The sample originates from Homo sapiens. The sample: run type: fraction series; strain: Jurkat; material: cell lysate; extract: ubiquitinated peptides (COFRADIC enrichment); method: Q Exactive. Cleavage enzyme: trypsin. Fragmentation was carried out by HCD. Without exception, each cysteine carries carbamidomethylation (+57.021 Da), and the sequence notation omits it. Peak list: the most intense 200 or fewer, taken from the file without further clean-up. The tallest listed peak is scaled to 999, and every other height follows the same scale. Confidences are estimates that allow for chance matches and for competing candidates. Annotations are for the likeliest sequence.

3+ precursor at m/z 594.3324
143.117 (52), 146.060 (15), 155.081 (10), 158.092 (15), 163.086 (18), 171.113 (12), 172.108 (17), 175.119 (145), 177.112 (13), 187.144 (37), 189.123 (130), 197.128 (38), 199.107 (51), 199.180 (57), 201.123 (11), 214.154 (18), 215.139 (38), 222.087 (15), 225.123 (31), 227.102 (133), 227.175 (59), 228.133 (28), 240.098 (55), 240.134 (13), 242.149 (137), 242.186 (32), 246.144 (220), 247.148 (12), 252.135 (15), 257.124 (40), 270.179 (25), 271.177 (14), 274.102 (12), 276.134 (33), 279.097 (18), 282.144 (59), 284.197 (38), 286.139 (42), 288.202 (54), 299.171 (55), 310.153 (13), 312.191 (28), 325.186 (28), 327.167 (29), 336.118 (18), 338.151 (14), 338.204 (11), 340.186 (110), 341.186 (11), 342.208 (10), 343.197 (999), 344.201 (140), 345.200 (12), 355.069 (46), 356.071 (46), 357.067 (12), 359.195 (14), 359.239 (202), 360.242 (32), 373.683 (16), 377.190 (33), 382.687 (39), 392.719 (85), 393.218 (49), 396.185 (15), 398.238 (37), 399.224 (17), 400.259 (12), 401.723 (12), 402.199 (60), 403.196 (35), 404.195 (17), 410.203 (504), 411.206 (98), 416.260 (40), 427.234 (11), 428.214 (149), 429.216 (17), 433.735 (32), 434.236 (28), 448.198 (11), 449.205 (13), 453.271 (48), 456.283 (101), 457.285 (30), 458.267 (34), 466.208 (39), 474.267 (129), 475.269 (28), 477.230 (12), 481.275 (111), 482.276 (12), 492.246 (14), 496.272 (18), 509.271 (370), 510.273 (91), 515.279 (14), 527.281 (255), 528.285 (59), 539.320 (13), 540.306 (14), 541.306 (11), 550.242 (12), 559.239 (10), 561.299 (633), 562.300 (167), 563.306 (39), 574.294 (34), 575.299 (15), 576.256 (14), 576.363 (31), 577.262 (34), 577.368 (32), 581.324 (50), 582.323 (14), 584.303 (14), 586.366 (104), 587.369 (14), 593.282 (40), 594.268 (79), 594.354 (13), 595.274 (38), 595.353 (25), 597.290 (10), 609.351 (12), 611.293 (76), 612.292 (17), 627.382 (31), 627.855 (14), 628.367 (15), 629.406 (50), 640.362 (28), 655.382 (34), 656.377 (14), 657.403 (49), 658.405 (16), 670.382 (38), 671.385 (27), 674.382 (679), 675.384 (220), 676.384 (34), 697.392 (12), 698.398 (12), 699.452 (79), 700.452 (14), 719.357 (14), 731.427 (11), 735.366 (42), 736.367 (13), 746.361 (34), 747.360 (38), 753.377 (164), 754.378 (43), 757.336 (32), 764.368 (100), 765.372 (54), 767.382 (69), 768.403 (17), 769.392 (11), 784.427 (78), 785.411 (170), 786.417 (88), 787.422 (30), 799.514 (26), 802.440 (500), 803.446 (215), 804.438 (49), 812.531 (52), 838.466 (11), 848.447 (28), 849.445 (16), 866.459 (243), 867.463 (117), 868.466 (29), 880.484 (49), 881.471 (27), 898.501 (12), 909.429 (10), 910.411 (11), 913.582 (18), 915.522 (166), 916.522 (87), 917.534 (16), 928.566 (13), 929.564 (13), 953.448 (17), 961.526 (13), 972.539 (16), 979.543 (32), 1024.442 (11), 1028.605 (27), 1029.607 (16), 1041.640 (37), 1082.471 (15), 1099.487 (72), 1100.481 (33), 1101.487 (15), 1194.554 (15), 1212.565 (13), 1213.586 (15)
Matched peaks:
y6	674.38
y5	561.30
b3-H2O	410.20
y7	802.44
b4-H2O	509.27
b4	527.28
b7	866.46
y6 M+1	675.38
y7 M+1	803.45
y3	359.24
y7-NH3	785.41
y5 M+1	562.30
y8	915.52
b6	753.38
b3	428.21
y1	175.12
int LQ	242.15
int PE	227.10
y4	474.27
b7 M+1	867.46
b8-H2O^2	481.28
int PEI	340.19
b3-H2O M+1	411.21
b4-H2O M+1	510.27
y7-NH3 M+1	786.42
y8 M+1	916.52
y7-H2O^2	392.72
y7-H2O	784.43
int IL	227.18
b4 M+1	528.29
int IL-CO	199.18
y2	288.20
int PE-CO	199.11
int PEILQ	581.32
y7-H2O^2 M+1	393.22
int PEIL	453.27
b6 M+1	754.38
b6-H2O	735.37
y5 M+2	563.31
int VP	197.13
y8^2	458.27
y6 M+2	676.38
b6^2	377.19
b8	979.54
y3 M+1	360.24
b7^2	433.74
y7-NH3 M+2	787.42
b7 M+2	868.47
b7^2 M+1	434.24
b7-H2O	848.45
y4 M+1	475.27
y9	1028.61
int LQ-CO	214.15
b3 M+1	429.22
b7-H2O M+1	849.45
y8 M+2	917.53
y9 M+1	1029.61
y1-NH3	158.09
y2-NH3	271.18
int PEILQ M+1	582.32
y11^2	627.86
b8-H2O	961.53
b6-H2O M+1	736.37
int SDA	274.10
y8-NH3	898.50
y7^2	401.72
int LS	201.12
a7	838.47
Best hit: [Acetyl]-EQKVPEILQLSDALR
Conf.: 99%
Modifications: acetylation on the N-terminus
Chemical formula: C78H133N21O26
Backbone bonds with an ion: 11 of 14
Measured neutral mass: 1779.975 Da